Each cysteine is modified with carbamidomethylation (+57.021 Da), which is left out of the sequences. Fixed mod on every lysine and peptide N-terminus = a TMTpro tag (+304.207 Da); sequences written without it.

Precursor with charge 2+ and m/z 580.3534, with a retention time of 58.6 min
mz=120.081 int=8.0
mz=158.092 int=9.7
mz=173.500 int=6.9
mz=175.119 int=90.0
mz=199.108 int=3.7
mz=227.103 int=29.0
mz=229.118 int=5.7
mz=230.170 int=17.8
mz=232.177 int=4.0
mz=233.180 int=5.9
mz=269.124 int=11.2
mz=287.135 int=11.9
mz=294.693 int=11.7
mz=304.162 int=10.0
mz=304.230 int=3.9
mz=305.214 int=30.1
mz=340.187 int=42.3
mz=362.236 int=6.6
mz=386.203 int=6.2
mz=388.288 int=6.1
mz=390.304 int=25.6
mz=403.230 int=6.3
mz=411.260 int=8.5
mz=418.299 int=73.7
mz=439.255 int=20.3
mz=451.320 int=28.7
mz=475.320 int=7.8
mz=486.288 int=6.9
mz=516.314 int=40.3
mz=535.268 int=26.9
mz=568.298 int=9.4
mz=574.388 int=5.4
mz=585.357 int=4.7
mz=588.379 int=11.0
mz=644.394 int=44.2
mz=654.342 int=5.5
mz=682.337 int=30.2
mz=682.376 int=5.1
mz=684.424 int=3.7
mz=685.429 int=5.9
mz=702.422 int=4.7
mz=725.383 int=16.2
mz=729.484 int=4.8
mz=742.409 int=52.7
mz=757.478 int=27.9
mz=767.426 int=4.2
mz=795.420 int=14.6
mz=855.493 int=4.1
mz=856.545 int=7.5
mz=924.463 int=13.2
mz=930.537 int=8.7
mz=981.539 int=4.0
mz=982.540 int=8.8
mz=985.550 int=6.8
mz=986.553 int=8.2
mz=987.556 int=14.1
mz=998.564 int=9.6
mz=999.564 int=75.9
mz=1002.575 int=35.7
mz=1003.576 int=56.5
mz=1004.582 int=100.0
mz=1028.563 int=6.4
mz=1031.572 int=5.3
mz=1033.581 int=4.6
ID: IPELVER 50%; alternatively LPELVER 50%
Neutral mass: 1158.692 Da
Marked peaks for the first candidate:
m/z 158.092: y1-NH3
m/z 175.119: y1
m/z 287.135: y2-NH3
m/z 304.162: y2
m/z 305.214: tag ion
m/z 340.187: internal PEL
m/z 386.203: y3-NH3
m/z 390.304: a1
m/z 403.230: y3
m/z 418.299: b1
m/z 439.255: internal PELV
m/z 516.314: y4
m/z 568.298: internal PELVE
m/z 644.394: b3
m/z 725.383: y6-NH3
m/z 729.484: a4
m/z 742.409: y6
m/z 757.478: b4
m/z 856.545: b5

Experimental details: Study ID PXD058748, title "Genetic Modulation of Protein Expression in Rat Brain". Material from Rattus norvegicus was analysed. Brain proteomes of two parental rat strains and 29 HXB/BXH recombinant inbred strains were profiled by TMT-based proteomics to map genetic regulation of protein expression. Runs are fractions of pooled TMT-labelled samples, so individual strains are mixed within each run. Sample conditions: material: whole brain. The protease here was trypsin. How were the spectra acquired? On Orbitrap Fusion, using HCD.